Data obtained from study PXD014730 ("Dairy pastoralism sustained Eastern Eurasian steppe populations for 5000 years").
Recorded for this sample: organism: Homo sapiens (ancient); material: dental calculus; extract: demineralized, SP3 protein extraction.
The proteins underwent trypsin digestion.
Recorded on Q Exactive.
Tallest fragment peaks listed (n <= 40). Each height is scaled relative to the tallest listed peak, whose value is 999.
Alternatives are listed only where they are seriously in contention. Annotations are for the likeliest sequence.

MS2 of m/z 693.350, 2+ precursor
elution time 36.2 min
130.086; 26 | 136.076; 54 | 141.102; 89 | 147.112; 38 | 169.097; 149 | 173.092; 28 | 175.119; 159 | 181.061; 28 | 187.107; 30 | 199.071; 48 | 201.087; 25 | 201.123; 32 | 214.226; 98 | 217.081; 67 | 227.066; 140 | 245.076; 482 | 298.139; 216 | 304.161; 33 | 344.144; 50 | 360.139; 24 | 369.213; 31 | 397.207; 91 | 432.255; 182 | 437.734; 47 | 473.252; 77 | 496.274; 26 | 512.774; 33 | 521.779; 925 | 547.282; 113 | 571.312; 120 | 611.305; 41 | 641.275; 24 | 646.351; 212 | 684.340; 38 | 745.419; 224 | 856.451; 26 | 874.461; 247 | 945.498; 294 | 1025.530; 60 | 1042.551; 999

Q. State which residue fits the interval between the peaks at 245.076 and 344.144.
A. Delta = 99.068; match: valine (V) (residue mass 99.068).

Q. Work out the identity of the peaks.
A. [(1042.551, "y9"), (521.779, "y9²⁺"), (245.076, "b2"), (945.498, "y8"), (874.461, "y7"), (745.419, "y6"), (298.139, "int PAE"), (646.351, "y5"), (432.255, "y3"), (175.119, "y1"), (169.097, "int PA"), (227.066, "b2-H2O"), (571.312, "y10²⁺"), (547.282, "y4"), (397.207, "int VPAE"), (141.102, "int PA-CO"), (473.252, "y8²⁺"), (217.081, "a2"), (1025.530, "y9-NH3"), (344.144, "b3"), (437.734, "y7²⁺"), (611.305, "int PAEVVD"), (684.340, "p-H2O²⁺"), (512.774, "y9-H2O²⁺"), (304.161, "y2"), (173.092, "int AE-CO"), (496.274, "int PAEVV"), (856.451, "y7-H2O"), (201.087, "int AE"), (641.275, "b6")]

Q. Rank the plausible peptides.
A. EDVPAEVVDKER
Confidence in the match: 0.99

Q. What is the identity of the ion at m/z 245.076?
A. Assignment for m/z 245.076: b2, i.e. the first 2 residues (ED), charge 1+.

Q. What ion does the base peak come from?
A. You are looking at y9 at m/z 1042.551, which corresponds to the last 9 residues (PAEVVDKER), charge 1+.

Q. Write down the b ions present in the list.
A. b2, b3 and b6.